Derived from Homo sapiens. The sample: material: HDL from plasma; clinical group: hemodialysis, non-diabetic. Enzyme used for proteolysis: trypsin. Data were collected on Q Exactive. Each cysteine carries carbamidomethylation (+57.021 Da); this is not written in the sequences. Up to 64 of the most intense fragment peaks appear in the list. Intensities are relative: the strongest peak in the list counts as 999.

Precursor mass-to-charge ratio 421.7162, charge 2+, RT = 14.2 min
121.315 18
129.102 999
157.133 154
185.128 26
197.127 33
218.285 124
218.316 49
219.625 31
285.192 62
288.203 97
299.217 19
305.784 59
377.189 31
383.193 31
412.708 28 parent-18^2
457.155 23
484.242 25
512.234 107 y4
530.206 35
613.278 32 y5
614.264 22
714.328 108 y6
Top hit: KTTTYTQ - likely
Neutral mass: 841.418 Da